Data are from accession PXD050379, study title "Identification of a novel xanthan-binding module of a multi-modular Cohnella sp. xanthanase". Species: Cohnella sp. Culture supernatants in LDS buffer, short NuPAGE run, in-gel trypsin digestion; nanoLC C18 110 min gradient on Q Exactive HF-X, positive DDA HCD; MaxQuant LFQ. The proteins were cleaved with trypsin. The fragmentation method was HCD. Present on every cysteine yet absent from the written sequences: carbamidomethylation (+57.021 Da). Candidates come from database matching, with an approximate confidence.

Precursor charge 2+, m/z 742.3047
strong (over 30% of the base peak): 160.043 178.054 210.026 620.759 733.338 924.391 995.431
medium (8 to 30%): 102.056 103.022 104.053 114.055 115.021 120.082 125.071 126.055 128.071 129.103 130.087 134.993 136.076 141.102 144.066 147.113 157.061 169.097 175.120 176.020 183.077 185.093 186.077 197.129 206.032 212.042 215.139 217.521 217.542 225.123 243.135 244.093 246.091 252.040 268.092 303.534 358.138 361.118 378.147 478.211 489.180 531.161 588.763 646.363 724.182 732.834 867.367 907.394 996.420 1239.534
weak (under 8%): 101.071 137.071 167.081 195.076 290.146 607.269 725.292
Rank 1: MNDQAGPYEGMDR
P(correct): 0.99
Formula: C59H90N18O23S2; Monoisotopic mass: 1482.5868 Da; Error: +5.4 ppm; Share of listed intensity explained: 27%; Cleavages seen: 8 of 12; From protein: Valine--tRNA ligase (valS, A0ABT6TDE8); Location: 311-323; Measured neutral mass: 1482.595 Da
Interpreted peaks: Imm-Q at 101.071, Imm-E at 102.056, Imm-M at 104.053, Imm-Y at 136.076, y1 at 175.120, b2 at 246.091, y2 at 290.146, internal NDQ at 358.138, b3 at 361.118, y4 at 478.211, b4 at 489.180, y7 at 867.367, y8 at 924.391, y9 at 995.431